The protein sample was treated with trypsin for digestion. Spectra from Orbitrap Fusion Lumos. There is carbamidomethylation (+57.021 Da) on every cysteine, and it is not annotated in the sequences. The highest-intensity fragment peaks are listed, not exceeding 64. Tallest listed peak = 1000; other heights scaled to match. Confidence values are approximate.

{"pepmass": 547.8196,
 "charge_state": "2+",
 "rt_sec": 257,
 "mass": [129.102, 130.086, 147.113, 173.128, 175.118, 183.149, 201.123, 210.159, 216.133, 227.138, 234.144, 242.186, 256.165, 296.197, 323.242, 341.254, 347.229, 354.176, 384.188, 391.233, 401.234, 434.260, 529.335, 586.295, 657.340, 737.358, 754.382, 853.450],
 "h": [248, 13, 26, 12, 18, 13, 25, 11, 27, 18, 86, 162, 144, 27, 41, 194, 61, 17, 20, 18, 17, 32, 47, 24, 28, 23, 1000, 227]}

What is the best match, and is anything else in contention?
LKVPAGQPER
P(correct): 99%

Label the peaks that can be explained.
175.118 -> y1, 242.186 -> b2, 323.242 -> b3-H2O, 341.254 -> b3, 354.176 -> internal PAGQ, 384.188 -> y3-NH3, 586.295 -> y5, 737.358 -> y7-NH3, 754.382 -> y7, 853.450 -> y8

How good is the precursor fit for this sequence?
The theoretical value, m/z 547.8195, yields a relative error of +0.2 ppm.

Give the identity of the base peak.
mz=754.382; ion=y7; description=the last 7 residues (PAGQPER), charge 1+

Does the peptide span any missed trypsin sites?
It contains 1, located after K2.